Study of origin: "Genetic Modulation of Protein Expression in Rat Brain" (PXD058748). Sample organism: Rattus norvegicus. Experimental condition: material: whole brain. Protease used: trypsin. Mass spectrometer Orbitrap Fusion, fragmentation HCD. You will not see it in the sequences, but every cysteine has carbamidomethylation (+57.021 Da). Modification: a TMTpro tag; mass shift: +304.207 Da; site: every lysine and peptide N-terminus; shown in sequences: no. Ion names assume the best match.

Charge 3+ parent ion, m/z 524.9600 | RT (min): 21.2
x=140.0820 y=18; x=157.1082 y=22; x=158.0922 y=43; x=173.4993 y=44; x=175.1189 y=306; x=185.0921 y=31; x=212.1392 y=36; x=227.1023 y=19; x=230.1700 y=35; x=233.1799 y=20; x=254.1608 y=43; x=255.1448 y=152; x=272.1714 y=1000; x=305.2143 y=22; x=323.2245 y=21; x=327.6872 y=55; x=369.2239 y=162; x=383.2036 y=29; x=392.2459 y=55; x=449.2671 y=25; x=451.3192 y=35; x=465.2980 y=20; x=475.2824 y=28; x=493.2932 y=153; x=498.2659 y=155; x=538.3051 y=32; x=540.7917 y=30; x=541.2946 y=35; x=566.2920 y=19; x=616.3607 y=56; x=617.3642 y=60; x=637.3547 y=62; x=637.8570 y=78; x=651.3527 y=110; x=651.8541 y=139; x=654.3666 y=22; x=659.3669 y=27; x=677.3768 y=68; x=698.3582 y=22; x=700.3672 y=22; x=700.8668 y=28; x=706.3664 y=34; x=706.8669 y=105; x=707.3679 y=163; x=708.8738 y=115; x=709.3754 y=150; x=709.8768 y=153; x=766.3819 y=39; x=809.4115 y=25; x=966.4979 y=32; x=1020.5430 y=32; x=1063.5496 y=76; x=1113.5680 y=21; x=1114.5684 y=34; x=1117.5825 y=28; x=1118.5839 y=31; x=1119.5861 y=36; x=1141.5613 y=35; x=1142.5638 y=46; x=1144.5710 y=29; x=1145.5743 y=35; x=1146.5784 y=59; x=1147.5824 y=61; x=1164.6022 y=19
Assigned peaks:
y2 272.17
y1 175.12
y4 498.27
b2 493.29
y2-NH3 255.14
b9²⁺ 13C 651.85
b9²⁺ 651.35
y9-NH3 1063.55
b4 677.38
y5²⁺ 327.69
b1 392.25
y2-H2O 254.16
y1-NH3 158.09
y6-NH3 766.38
y9²⁺ 13C 541.29
y8-NH3 966.50
b7²⁺ 538.31
int. PS 185.09
y9²⁺ 540.79
y3-H2O 383.20
b2-H2O 475.28
b4-H2O 659.37
y1-H2O 157.11
y5 654.37
tag ion 305.21
a2 465.30
y10-NH3 1164.60
int. PE 227.10
ID: STPSLERPEPR, high
Calculated monoisotopic mass: 1571.8592 Da | Precursor error: -0.7 ppm | Explained intensity: 59% | Backbone bonds with an ion: 7 of 10 | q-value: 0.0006 | Protein: IQ motif and SEC7 domain-containing protein 1 (Iqsec1, A0A0G2JUG7) | Protein positions: 360-370 | Organism: Rattus norvegicus | Order taken from the database: P3-S4, L5-E6, P8-E9